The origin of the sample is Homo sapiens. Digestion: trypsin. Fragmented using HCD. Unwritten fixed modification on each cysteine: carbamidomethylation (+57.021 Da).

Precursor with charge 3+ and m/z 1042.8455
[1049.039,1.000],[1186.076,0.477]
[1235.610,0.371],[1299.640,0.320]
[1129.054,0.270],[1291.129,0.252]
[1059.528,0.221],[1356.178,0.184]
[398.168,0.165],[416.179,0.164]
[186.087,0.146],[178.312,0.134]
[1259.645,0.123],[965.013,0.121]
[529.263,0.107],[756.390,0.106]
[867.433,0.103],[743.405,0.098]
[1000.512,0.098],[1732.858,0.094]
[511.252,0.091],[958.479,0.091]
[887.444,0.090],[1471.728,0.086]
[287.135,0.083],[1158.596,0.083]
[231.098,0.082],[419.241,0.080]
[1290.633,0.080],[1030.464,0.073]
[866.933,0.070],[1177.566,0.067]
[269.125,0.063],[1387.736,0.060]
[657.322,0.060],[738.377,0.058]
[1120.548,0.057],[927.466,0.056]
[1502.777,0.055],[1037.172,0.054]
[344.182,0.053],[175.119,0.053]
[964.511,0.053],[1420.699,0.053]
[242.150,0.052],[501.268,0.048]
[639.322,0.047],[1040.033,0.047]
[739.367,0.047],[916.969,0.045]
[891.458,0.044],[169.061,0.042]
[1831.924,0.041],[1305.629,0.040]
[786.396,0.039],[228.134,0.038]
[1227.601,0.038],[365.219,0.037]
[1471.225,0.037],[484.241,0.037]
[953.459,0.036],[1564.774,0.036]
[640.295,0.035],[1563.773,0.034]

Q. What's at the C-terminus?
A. R, arginine.

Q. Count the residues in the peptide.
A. Residue count: 28.

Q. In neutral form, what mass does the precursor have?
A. M = (m/z − 1.00728) × 3 = 3125.515 Da.

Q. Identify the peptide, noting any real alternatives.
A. {"GQTEIQVNCPPAVTEN[Deamidated]KTVTATFGYPFR": "98%"}

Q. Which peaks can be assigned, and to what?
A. 169.061 = b2-NH3, 175.119 = y1, 186.087 = b2, 228.134 = internal QV, 231.098 = internal TE, 242.150 = internal IQ, 269.125 = b3-H2O, 287.135 = b3, 344.182 = internal TEI, 365.219 = internal PPAV, 398.168 = b4-H2O, 416.179 = b4, 419.241 = y3, 501.268 = a5, 511.252 = b5-H2O, 529.263 = b5, 639.322 = y5, 640.295 = b6-NH3, 657.322 = b6, 738.377 = b7-H2O, 739.367 = b7-NH3, 756.390 = b7, 786.396 = y6, 866.933 = y15++, 867.433 = y15++ 13C, 887.444 = y7, 958.479 = y8, 1000.512 = y18++, 1030.464 = b9, 1037.172 = precursor-NH3+++, 1040.033 = y19-H2O++, 1049.039 = y19++, 1059.528 = y9, 1120.548 = b21++, 1129.054 = y20++, 1158.596 = y10, 1177.566 = y21-NH3++, 1186.076 = y21++, 1235.610 = y22++, 1259.645 = y11, 1290.633 = y23-H2O++, 1291.129 = y23-NH3++, 1299.640 = y23++, 1356.178 = y24++, 1387.736 = y12, 1420.699 = y25++, 1471.225 = y26++, 1471.728 = y26++ 13C, 1502.777 = y13, 1563.773 = precursor++, 1732.858 = y15, 1831.924 = y16

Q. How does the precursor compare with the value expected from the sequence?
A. Error in ppm: +0.6 (calculated m/z 1042.8449).